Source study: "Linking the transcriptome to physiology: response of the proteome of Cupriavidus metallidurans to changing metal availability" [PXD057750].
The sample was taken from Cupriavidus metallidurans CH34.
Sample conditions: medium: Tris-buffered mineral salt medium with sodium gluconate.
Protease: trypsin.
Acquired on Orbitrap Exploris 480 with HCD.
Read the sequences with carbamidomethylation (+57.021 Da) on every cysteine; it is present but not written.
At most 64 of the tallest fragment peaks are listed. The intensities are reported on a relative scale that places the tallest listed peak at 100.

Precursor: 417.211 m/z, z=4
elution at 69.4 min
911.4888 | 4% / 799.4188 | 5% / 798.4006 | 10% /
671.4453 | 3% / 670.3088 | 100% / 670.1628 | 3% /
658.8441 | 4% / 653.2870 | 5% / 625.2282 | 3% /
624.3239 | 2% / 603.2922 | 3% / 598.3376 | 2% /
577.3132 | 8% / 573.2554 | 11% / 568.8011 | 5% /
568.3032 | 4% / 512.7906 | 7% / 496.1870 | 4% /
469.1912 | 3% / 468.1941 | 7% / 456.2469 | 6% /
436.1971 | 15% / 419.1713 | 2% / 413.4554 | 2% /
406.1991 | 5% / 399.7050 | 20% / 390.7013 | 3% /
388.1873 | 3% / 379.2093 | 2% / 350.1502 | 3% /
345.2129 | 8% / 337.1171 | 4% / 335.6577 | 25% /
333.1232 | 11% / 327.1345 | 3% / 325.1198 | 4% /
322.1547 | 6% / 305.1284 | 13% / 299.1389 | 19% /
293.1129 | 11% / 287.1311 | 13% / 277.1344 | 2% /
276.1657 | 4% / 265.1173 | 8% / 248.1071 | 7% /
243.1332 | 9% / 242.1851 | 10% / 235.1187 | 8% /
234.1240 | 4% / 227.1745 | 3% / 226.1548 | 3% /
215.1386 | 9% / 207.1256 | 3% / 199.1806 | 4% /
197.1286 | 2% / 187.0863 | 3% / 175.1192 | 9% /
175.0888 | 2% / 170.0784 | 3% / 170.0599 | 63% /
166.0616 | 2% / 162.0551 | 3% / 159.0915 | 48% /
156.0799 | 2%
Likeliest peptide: WYYELLKPHCTR
Match probability: 99%
Formula: C78H112N20O19S
Explained intensity: 70%
Protein match: Trans-aconitate methyltransferase (tam, Q1LH92)
Protein positions: 169-180
Residues whose order the peaks leave open: W1-Y2
Fragment assignments: 175.12 = y1+; 276.17 = y2+; 436.20 = y3+; 573.26 = y4+; 287.13 = y4++; 670.31 = y5+; 335.66 = y5++; 798.40 = y6+; 399.71 = y6++; 911.49 = y7+; 456.25 = y7++; 512.79 = y8++; 577.31 = y9++; 658.84 = y10++; 350.15 = b2+; 419.17 = y3-NH3+; 653.29 = y5-NH3+; 390.70 = y6-H2O++; 568.30 = y9-H2O++; 568.80 = y9-NH3++; 322.15 = a2+; 199.18 = internal-LL-CO; 207.13 = internal-PH-CO; 215.14 = internal-EL-CO; 226.15 = internal-KP; 227.17 = internal-LL; 235.12 = internal-PH; 242.19 = internal-LK; 243.13 = internal-EL; 265.12 = internal-YE-CO; 293.11 = internal-YE; 299.14 = internal-YY-CO; 327.13 = internal-YY; 388.19 = internal-YEL-H2O; 406.20 = internal-YEL; 159.09 = W immonium